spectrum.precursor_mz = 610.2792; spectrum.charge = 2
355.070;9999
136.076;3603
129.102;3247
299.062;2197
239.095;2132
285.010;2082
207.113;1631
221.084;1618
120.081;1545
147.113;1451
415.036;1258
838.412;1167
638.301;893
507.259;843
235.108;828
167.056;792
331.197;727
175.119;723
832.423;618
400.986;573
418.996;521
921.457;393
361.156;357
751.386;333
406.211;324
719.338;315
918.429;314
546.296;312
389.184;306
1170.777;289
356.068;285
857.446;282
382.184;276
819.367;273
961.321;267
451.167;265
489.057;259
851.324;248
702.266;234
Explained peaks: y1 +K (147.113), y3 +QM (406.211), y4 +T (507.259), y5 +M (638.301), y6 +I (751.386), y7 +S (838.412), b2 +AY (235.108), y1-H2O (129.102), y3-NH3 (389.184), y8-CH4SO (921.457), b4-H2O (451.167), a2 (207.113), int. MTQ (361.156), imm. Y (136.076)
Top candidate: AYM[+15.9949]SIMTQMK (99%)
Modifications: oxidation on M3; Molecular formula: C51H86N12O16S3; Monoisotopic mass: 1218.5447 Da; Precursor error: -0.7 ppm; Backbone bonds with an ion: 7 of 9; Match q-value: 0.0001; Protein's organism: Homo sapiens; Residues whose order the peaks leave open: A1-Y2, Q8-M9

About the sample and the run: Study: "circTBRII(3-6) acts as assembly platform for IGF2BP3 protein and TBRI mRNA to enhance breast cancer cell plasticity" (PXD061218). The sample was obtained from Homo sapiens. The peptides come from proteins digested with trypsin. Acquisition: HCD on Orbitrap Exploris 480.